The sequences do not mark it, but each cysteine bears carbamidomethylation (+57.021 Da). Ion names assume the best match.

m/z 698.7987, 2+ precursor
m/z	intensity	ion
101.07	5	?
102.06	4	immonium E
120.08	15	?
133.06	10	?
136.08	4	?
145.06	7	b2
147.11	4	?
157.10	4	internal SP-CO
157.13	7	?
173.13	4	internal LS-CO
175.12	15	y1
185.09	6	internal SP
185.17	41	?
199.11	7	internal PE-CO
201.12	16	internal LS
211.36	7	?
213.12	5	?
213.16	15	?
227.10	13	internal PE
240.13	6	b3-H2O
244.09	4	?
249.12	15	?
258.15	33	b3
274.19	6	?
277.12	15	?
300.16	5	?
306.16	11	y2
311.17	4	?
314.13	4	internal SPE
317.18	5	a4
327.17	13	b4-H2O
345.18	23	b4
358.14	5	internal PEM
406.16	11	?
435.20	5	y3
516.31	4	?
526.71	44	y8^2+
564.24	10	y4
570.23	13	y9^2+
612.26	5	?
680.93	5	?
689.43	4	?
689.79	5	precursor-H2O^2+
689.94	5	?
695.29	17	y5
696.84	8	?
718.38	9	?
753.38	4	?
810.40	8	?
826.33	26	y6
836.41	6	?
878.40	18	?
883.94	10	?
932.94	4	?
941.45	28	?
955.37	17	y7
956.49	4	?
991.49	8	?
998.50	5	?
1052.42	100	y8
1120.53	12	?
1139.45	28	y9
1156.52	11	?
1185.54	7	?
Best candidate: SGLSPEMMEEMR (confident, 99%)
Elemental formula: C55H93N15O21S3
Calculated mass: 1395.5833 Da
Matched intensity: 56%
Cleavages seen: 10 of 11
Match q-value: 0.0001
From protein: Putative cell division topological specificity factor (minE, Q55899)
Residues: 34-45
Observed mass: 1395.583 Da

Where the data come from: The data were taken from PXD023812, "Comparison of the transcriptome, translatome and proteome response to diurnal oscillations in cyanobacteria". The biological material was derived from Synechocystis sp. PCC 6803 substr. GT-I. The sample: strain: PCC 6803 substrain GT-I; material: cells; medium: BG-11; setting: turbidostat photobioreactor, artificial day-night light regime, 7% CO2. The digest was prepared with trypsin. MS2 spectra: HCD, acquired on Q Exactive HF.